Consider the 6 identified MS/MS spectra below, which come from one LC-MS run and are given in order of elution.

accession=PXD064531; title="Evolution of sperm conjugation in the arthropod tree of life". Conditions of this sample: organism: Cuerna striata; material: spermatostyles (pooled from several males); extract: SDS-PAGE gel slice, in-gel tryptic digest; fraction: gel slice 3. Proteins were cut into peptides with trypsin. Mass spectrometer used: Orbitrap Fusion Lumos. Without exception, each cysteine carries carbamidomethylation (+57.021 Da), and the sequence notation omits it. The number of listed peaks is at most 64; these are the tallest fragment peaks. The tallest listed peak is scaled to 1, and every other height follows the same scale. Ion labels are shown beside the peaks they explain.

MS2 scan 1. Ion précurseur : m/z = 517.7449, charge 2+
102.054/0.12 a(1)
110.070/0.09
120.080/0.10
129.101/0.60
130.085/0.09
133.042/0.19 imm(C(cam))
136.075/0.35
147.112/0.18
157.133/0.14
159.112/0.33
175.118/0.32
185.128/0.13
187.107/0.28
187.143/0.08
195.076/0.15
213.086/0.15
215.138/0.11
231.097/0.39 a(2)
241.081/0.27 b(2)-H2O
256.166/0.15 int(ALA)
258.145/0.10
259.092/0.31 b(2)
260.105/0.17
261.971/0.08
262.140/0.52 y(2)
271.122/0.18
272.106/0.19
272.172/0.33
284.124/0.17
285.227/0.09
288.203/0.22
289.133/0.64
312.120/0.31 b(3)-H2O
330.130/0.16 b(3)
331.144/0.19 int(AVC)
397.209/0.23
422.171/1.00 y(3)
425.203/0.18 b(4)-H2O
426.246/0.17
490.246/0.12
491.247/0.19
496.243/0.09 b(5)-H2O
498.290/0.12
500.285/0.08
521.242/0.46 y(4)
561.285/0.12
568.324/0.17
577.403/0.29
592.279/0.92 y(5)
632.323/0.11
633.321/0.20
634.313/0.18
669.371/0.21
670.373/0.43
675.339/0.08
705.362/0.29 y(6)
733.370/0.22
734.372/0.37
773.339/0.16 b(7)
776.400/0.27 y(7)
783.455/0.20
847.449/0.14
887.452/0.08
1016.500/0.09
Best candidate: EEALAVCKD
Conf.: 0.99
Monoisotopic mass: 1033.4750 Da; Backbone bonds with an ion: 6 of 8

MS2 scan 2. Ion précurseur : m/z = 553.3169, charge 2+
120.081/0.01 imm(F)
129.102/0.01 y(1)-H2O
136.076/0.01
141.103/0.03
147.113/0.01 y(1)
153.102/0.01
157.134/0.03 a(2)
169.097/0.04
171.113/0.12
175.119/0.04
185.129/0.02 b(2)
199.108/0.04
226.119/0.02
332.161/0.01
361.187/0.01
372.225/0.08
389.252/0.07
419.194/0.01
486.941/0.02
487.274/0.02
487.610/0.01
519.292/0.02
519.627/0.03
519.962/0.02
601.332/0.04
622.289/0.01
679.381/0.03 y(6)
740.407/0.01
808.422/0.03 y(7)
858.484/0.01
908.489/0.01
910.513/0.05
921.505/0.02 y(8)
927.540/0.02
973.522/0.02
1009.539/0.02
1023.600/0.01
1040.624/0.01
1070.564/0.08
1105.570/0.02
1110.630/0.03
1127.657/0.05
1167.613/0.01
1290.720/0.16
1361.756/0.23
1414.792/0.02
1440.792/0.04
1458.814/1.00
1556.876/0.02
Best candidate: ALLEGQFISK
Conf.: 0.85
Monoisotopic mass: 1104.6179 Da; Backbone bonds with an ion: 4 of 9
Likely interfering peptide: TPPAYSLGIRPDLTR (3+), giving 175.119 (y(1)); 199.108 (b(2)); 389.252 (y(3)); 601.332 (y(5)); 927.540 (y(8)); 1040.624 (y(9)); 1127.657 (y(10)); 1290.720 (y(11)); 1361.756 (y(12)); 1458.814 (y(13))

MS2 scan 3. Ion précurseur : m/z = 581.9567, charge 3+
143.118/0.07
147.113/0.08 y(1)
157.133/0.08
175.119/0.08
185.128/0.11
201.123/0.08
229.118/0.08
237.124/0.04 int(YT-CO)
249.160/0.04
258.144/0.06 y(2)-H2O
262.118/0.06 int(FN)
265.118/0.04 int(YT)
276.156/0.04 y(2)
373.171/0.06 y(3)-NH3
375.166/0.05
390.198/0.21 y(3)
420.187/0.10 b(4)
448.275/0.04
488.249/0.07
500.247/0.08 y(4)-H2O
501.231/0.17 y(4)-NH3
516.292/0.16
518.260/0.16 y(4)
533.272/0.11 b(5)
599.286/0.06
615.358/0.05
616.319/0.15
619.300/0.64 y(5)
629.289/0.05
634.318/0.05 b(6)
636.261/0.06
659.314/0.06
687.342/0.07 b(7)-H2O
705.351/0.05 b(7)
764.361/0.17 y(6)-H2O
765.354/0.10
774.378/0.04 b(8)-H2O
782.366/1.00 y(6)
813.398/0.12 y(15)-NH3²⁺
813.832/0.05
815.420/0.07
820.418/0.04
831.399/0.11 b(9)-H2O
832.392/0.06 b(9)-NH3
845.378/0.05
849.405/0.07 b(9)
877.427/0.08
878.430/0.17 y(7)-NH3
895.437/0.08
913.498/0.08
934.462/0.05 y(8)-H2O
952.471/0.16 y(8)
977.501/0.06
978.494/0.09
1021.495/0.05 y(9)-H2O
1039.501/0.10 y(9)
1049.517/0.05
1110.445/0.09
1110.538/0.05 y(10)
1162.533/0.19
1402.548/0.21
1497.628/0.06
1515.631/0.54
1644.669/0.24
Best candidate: TGFNLTASGIYTQNEK
Conf.: 0.99
Monoisotopic mass: 1742.8475 Da; Backbone bonds with an ion: 12 of 15

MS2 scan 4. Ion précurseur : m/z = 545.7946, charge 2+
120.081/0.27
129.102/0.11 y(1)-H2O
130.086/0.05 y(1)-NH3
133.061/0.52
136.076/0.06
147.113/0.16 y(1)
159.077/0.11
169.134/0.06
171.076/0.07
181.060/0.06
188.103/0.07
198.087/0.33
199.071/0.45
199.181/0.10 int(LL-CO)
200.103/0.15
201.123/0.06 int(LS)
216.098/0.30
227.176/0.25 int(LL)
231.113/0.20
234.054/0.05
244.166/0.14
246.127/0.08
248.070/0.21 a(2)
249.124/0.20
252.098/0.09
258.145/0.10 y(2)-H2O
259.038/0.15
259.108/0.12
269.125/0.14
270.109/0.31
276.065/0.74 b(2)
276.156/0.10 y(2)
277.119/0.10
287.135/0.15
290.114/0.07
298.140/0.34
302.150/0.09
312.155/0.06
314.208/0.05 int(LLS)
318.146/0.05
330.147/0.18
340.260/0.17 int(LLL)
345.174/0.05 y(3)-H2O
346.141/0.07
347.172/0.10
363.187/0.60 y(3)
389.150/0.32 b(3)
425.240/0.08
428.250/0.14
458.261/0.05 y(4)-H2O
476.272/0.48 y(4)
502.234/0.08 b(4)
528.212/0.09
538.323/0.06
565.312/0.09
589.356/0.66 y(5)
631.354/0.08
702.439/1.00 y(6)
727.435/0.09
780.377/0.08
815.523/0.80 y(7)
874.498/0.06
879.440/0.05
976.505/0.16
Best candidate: DCLLLLSEK
Conf.: 0.99
Monoisotopic mass: 1089.5740 Da; Backbone bonds with an ion: 7 of 8

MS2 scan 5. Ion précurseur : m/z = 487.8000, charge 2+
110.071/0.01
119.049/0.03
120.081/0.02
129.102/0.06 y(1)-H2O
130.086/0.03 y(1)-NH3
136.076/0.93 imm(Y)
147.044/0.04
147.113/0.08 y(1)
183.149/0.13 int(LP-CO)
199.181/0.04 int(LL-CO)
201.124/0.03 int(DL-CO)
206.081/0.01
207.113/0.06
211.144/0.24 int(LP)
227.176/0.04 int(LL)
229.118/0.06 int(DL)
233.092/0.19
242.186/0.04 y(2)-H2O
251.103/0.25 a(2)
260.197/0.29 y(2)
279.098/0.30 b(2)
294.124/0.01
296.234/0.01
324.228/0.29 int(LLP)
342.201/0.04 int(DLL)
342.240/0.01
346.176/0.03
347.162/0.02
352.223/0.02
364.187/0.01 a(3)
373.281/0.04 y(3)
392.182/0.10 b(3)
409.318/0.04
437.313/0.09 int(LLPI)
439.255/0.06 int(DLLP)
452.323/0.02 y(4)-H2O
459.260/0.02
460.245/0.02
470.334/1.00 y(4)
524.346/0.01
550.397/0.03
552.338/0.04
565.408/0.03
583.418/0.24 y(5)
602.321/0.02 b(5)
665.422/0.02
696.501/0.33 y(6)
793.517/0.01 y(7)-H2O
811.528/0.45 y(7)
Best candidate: YDLLPILK
Conf.: 0.99
Monoisotopic mass: 973.5848 Da; Backbone bonds with an ion: 7 of 7

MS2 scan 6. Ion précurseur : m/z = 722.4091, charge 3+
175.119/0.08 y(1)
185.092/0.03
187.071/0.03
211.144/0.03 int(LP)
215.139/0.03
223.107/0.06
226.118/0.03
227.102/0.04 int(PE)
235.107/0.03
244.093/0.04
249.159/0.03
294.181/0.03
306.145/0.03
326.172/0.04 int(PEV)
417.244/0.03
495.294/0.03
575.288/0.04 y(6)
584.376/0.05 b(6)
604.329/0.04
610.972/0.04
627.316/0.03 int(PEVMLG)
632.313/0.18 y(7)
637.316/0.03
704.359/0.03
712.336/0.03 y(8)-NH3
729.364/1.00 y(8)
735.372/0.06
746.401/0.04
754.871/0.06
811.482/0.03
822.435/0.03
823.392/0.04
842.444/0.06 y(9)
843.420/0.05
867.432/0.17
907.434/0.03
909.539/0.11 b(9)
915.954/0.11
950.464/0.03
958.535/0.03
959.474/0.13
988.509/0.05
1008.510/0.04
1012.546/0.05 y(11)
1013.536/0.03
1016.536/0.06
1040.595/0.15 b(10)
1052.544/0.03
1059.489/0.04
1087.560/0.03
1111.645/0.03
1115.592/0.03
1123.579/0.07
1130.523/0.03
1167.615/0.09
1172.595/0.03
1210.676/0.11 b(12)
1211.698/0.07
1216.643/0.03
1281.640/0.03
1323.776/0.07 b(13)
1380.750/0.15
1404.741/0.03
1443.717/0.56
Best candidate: KTALGLPEVMLGLLPGGGGTQR
Conf.: 0.90
Monoisotopic mass: 2164.2038 Da; Backbone bonds with an ion: 10 of 21